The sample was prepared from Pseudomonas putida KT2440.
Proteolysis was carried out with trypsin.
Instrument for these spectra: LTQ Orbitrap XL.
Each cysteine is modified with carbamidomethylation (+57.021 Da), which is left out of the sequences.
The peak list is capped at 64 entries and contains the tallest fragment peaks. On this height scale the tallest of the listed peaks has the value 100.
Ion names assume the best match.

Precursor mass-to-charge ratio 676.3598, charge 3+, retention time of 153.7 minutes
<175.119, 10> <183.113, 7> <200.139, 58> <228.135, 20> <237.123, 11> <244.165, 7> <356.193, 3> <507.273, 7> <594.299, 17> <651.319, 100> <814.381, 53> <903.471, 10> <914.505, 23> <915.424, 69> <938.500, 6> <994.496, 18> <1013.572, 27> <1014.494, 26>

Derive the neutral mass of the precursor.
Result 2026.058 Da; calc: (m/z − 1.00728) × 3.

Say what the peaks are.
175.12 = y1 +R | 507.27 = y4 +FAN | 594.30 = y5 +S | 651.32 = y6 +G | 814.38 = y7 +Y | 915.42 = y8 +T | 1014.49 = y9 +V | 228.14 = b2 +NL | 356.19 = b3 +Q | 914.51 = b8 | 1013.57 = b9 +V | 200.14 = a2

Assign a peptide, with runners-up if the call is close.
NLQGKPLYVVTYGSFANR
Reliability: confident, 99%

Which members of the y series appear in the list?
y1, y4, y5, y6, y7, y8 and y9.

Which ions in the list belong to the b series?
b2, b3, b8 and b9.

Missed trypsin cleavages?
There are none.